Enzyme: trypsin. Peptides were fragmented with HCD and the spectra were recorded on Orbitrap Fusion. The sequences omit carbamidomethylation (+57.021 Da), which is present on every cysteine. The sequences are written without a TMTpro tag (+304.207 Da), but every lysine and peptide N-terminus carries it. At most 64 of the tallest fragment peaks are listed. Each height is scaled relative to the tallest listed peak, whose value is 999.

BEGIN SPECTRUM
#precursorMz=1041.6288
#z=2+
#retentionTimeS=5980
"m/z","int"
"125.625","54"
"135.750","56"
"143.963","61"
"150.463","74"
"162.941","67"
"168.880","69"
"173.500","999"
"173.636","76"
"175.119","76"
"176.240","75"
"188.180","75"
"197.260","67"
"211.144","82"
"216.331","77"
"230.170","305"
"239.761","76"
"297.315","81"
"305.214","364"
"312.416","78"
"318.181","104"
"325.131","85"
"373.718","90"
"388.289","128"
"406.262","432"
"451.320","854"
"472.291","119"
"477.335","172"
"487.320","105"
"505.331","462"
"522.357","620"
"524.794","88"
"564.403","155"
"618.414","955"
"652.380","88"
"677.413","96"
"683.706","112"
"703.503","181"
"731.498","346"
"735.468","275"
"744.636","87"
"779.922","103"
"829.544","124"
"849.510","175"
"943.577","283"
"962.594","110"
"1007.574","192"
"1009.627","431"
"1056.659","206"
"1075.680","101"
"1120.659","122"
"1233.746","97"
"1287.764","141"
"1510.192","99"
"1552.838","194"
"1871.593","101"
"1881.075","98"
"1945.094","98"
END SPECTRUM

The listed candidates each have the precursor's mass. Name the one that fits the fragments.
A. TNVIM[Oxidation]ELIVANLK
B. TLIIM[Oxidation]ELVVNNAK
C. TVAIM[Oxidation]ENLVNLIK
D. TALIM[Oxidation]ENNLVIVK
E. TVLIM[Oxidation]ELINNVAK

Final answer: E, TVLIM[Oxidation]ELINNVAK. Matched ions (b and y): 3 for A, 5 for B, 4 for C, 2 for D and 13 for E.

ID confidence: 99%
Interpreted peaks:
- 305.21: tag ion
- 406.26: b1+
- 451.32: y1+
- 477.34: a2+
- 487.32: b2-H2O+
- 505.33: b2+
- 522.36: y2+
- 618.41: b3+
- 703.50: a4+
- 731.50: b4+
- 735.47: y4+
- 849.51: y5+
- 943.58: b6-CH4SO+
- 962.59: y6+
- 1007.57: b6+
- 1009.63: precursor-CH4SO++
- 1056.66: b7-CH4SO+
- 1075.68: y7+
- 1120.66: b7+
- 1233.75: b8+
- 1287.76: y9-CH4SO+